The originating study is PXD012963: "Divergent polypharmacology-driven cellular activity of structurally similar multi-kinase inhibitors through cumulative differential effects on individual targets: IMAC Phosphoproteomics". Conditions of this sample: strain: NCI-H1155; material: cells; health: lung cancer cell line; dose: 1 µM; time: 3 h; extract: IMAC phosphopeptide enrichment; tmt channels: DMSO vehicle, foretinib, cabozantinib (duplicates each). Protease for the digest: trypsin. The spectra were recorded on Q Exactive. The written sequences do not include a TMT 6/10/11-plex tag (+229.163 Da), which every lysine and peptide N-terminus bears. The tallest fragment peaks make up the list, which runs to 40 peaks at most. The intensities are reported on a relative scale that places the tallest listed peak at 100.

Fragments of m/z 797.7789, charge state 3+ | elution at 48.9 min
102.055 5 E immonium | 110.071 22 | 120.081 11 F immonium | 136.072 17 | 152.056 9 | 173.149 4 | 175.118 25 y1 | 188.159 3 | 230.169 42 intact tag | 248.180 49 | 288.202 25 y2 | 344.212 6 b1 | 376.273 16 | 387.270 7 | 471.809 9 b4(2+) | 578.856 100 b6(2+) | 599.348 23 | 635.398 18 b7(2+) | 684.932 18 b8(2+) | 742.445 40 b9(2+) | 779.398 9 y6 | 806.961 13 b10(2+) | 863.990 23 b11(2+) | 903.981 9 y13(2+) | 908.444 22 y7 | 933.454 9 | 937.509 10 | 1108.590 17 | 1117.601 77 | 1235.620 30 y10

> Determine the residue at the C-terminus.
Arginine, written R.

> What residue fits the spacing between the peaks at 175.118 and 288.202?
The distance between the peaks is 113.084, which fits the residue mass of leucine or isoleucine (L/I), 113.084.

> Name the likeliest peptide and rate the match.
NQIKVDLVDENFTELR (confidence 99%)

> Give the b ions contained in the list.
b1, b4, b6, b7, b8, b9, b10 and b11.

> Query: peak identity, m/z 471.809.
The ion b4(2+) accounts for m/z 471.809: the first 4 residues (NQIK), charge 2+.